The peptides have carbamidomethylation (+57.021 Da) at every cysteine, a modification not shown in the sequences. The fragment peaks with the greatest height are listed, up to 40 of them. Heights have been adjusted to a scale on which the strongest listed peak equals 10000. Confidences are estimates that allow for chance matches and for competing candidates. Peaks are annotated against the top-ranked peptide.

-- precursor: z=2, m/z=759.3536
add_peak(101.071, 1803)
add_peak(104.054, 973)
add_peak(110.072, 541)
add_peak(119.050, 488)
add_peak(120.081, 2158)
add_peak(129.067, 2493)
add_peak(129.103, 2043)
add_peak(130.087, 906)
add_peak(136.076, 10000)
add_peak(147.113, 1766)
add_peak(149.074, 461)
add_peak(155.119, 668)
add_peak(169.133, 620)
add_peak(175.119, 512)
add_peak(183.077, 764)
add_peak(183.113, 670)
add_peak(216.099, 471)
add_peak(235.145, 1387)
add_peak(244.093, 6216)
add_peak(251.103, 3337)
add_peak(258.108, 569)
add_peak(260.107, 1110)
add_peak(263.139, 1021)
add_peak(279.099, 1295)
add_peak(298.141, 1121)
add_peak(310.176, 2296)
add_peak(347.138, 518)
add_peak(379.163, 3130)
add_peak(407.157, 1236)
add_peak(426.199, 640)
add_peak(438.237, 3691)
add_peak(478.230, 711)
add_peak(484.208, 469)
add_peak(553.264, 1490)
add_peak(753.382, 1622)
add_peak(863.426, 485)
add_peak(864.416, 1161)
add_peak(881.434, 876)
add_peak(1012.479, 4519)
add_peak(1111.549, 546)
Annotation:
mz,ion
101.071,a2
104.054,imm(M)
129.067,b2
129.103,y1-H2O
130.087,y1-NH3
136.076,imm(Y)
147.113,y1
216.099,a3
235.145,internal YV-CO
244.093,b3
251.103,internal DY-CO
260.107,internal MQ
263.139,internal YV
279.099,internal DY
310.176,y2
347.138,internal MQS
379.163,a4
407.157,b4
438.237,y4
553.264,y5
753.382,y7
863.426,y8-H2O
864.416,y8-NH3
881.434,y8
1012.479,y9
1111.549,y10
Sequence: GADYVMQSLDGAYK (firm, 99%)
Formula: C66H100N16O23S; Precursor error: +3.9 ppm; Share of listed intensity explained: 84%; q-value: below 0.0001; Protein: Lipoprotein (HMPREF9195_02135, A0AA87NQW1); Location: 134-147; Measured neutral mass: 1516.693 Da; Order not shown by the fragments: G1-A2, S8-L9, G11-A12

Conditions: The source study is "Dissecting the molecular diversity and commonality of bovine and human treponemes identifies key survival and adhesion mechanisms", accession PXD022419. Recorded for this sample: material: cell pellet. Proteins were cut into peptides with trypsin. Analysis was carried out on Q Exactive.